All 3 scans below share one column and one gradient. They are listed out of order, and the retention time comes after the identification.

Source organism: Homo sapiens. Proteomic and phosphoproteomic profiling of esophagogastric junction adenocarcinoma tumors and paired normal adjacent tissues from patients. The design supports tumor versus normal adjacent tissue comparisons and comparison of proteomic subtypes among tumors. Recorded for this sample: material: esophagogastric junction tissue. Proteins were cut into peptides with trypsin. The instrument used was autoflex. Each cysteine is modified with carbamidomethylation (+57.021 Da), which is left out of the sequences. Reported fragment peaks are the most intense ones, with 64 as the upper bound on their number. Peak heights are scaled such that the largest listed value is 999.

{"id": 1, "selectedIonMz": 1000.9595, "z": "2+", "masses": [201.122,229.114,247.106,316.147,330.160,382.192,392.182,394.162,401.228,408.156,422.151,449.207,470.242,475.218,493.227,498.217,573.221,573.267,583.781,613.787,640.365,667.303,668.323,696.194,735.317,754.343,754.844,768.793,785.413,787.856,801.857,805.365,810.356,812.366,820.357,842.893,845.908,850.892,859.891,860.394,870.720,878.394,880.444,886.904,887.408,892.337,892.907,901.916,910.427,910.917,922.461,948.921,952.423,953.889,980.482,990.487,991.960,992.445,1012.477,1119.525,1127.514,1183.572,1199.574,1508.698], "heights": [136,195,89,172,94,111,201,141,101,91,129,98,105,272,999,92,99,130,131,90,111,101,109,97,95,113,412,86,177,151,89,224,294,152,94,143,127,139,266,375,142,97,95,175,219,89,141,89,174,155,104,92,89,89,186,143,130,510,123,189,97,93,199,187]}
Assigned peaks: 382.192: y3+, 990.487: y9+, 1119.525: y10+, 1508.698: y13+, 754.844: y13++, 805.365: y14++, 886.904: y15++, 229.114: b2+, 392.182: b3+, 493.227: b4+, 810.356: b14++, 859.891: b15++, 910.427: b16++, 475.218: b4-H2O+, 735.317: b6-H2O+, 850.892: b15-H2O++, 201.122: a2+, 991.960: parent-H2O++, 992.445: parent-NH3++, 316.147: DVT internal, 394.162: EYT internal, 422.151: YEE internal, 860.394: b15++ isotope, 887.408: y15++ isotope
Candidate: VEYTPYEEGLHSVDVTY
Reliability: 99%
Competing matches: -
Elution time: 57.9 minutes

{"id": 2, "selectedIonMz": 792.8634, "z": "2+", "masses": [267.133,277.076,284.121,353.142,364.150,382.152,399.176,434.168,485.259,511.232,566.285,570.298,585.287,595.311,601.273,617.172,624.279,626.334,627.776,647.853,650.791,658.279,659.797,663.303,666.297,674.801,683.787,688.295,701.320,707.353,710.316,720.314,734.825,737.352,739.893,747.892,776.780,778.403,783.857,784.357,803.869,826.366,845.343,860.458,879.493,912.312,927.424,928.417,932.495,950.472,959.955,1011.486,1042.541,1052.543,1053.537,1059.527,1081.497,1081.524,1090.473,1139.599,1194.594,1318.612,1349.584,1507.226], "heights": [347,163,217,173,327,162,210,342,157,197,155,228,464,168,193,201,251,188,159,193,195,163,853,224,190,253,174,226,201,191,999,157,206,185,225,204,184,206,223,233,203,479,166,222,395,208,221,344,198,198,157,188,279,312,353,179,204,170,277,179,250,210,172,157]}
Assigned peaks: 267.133: y2+, 382.152: y3+, 284.121: b3+, 663.303: b6+, 826.366: b7+, 927.424: b8+, 1090.473: b9+, 659.797: b11++, 710.316: b12++, 364.150: y3-H2O+, 650.791: b11-H2O++, 701.320: b12-H2O++, 783.857: parent-H2O++, 784.357: parent-NH3++
Candidate: APDELHYTYLDTF
Reliability: 99%
Competing matches: -
Elution time: 65.5 minutes

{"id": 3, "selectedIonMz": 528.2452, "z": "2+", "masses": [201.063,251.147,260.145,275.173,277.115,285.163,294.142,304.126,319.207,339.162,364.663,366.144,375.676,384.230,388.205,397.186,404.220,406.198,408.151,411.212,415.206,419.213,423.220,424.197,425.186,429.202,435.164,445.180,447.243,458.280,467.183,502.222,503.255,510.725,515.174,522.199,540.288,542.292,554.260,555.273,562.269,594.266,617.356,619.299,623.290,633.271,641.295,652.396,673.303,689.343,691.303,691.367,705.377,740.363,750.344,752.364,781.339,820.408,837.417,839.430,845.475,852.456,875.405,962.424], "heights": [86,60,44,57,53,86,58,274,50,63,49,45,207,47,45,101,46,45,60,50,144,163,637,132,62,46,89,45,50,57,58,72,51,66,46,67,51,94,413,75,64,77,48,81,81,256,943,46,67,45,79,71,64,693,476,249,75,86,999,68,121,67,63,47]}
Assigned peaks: 423.220: y3+, 554.260: y4+, 641.295: y5+, 740.363: y6+, 837.417: y7+, 419.213: y7++, 415.206: b3+, 502.222: b4+, 633.271: b5+, 406.198: y3-NH3+, 623.290: y5-H2O+, 397.186: b3-H2O+, 562.269: PVSMF internal
Candidate: W(diox)PVSMFEK
Reliability: 90%
Competing matches: -
Elution time: 41.8 minutes